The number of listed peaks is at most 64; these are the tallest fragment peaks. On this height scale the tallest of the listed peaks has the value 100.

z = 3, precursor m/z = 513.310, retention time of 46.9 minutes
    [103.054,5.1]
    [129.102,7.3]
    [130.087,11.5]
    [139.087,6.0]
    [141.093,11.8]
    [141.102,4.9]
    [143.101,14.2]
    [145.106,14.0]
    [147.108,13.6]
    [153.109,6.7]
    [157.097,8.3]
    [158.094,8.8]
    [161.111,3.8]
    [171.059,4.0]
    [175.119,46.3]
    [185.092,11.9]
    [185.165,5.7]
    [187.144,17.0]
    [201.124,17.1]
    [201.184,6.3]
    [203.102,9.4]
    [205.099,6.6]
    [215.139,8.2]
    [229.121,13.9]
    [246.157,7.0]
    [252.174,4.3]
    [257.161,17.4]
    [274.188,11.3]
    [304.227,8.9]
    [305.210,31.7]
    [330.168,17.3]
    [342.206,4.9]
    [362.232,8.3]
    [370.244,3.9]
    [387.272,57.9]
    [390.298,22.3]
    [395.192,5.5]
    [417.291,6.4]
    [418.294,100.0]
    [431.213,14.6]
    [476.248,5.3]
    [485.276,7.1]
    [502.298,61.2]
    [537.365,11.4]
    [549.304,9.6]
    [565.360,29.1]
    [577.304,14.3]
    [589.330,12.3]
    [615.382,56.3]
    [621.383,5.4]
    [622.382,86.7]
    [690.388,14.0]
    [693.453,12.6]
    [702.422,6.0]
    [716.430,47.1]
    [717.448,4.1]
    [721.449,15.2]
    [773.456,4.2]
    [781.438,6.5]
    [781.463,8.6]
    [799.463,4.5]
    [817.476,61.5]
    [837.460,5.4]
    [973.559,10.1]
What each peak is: 175.119 is y1 +R; 274.188 is y2 +V; 387.272 is y3 +I; 502.298 is y4 +D; 615.382 is y5 +L; 716.430 is y6 +T; 817.476 is y7 +T; 973.559 is y9 +GV; 418.294 is b1 +[iTRAQ8plex]-I; 565.360 is b2 +F; 622.382 is b3 +G; 721.449 is b4 +V; 158.094 is y1-NH3; 257.161 is y2-NH3; 370.244 is y3-NH3; 485.276 is y4-NH3; 799.463 is y7-H2O; 390.298 is a1; 537.365 is a2; 129.102 is int. GV-CO; 157.097 is int. GV; 185.092 is int. TT-H2O; 187.144 is int. TL-CO; 201.124 is int. VT; 203.102 is int. TT; 205.099 is int. FG; 215.139 is int. TL; 330.168 is int. TLD; 431.213 is int. TTLD; 305.210 is intact tag
Top hit: [iTRAQ8plex]-IFGVTTLDIVR
Reliability: 0.99
Modified residues: an iTRAQ 8-plex tag on the N-terminus
Formula: C64[13C]7H120N17[15N]O19
Calculated monoisotopic mass: 1536.9182 Da
Cleavages seen: 10 of 10
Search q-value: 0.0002
Species: Mus musculus

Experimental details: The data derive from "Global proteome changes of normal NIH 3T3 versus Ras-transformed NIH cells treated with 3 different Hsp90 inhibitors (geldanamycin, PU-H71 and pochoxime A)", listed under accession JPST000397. The sample originates from Mus musculus. Cleaved with trypsin. For these measurements the instrument was TripleTOF 5600.